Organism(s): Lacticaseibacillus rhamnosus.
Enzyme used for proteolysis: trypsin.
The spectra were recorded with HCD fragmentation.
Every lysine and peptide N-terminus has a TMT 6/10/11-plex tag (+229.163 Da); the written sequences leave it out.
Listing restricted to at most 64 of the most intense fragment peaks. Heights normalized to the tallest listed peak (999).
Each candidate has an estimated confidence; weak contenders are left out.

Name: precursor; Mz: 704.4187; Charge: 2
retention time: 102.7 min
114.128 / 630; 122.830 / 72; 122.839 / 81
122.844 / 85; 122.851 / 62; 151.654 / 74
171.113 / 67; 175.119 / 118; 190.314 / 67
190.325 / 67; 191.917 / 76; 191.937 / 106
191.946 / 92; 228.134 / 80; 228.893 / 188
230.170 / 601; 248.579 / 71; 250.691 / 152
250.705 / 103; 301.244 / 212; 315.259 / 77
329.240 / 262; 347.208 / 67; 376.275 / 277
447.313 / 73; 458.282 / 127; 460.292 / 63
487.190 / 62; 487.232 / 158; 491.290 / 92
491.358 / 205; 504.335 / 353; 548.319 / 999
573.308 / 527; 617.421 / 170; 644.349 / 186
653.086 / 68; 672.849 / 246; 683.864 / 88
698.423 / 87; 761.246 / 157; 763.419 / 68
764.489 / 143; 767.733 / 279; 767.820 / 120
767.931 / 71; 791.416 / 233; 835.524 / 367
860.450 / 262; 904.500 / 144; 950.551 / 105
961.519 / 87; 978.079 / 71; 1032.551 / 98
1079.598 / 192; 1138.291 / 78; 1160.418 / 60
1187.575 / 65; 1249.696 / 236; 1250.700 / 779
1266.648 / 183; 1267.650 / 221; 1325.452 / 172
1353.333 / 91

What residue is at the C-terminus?
Lysine (K)

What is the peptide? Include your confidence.
VEDAFIGAK, high, 99%

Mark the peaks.
230.170 is intact tag, 301.244 is a(1), 329.240 is b(1), 376.275 is y(1), 447.313 is y(2), 458.282 is b(2), 504.335 is y(3), 573.308 is b(3), 617.421 is y(4), 644.349 is b(4), 763.419 is a(5), 764.489 is y(5), 791.416 is b(5), 835.524 is y(6), 904.500 is b(6), 950.551 is y(7), 961.519 is b(7), 1032.551 is b(8), 1079.598 is y(8)